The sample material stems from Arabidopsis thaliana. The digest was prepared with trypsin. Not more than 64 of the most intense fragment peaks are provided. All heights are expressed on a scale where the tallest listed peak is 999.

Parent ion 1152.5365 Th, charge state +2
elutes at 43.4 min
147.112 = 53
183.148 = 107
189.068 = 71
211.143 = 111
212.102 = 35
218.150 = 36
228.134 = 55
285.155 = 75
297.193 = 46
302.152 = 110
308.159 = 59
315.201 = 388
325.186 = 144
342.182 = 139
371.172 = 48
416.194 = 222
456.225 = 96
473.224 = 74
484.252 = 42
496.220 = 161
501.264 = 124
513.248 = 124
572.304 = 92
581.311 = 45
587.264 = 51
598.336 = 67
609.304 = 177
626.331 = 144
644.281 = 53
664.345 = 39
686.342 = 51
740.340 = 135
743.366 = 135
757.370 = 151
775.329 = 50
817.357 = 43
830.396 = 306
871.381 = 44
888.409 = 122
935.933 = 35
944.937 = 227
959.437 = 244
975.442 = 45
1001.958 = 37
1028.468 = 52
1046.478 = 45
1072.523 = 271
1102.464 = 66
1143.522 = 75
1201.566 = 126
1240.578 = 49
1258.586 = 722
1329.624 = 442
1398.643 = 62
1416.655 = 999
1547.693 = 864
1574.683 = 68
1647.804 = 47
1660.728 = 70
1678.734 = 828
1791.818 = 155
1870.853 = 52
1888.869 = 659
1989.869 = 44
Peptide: MGINPIMMSAGELESGNAGEPAK
Estimated confidence: 99%
Other candidates: none close
Molecular formula: C95H158N26O34S3
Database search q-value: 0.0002
Peak identities: y(1) = 147.112 | y(2) = 218.150 | y(3) = 315.201 | y(5) = 501.264 | y(6) = 572.304 | y(7) = 686.342 | y(8) = 743.366 | y(9) = 830.396 | y(10) = 959.437 | y(11) = 1072.523 | y(12) = 1201.566 | y(13) = 1258.586 | y(14) = 1329.624 | y(15) = 1416.655 | y(16) = 1547.693 | y(17) = 1678.734 | y(18) = 1791.818 | y(19) = 1888.869 | y(19)^2 = 944.937 | y(20)^2 = 1001.958 | b(2) = 189.068 | b(3) = 302.152 | b(4) = 416.194 | b(5) = 513.248 | b(6) = 626.331 | b(7) = 757.370 | b(8) = 888.409 | b(9) = 975.442 | b(10) = 1046.478 | b(20) = 1989.869 | y(3)-H2O = 297.193 | y(13)-H2O = 1240.578 | y(15)-H2O = 1398.643 | y(17)-H2O = 1660.728 | y(19)-H2O = 1870.853 | y(19)-H2O^2 = 935.933 | b(5)-NH3 = 496.220 | b(6)-NH3 = 609.304 | b(7)-NH3 = 740.340 | b(8)-NH3 = 871.381 | b(10)-H2O = 1028.468 | a(6) = 598.336 | parent-H2O^2 = 1143.522 | int PI-CO = 183.148 | int PI = 211.143 | int NP = 212.102 | int IN = 228.134 | int GIN = 285.155 | int INP = 325.186 | int PIM = 342.182 | int NPIM = 456.225 | int PIMM = 473.224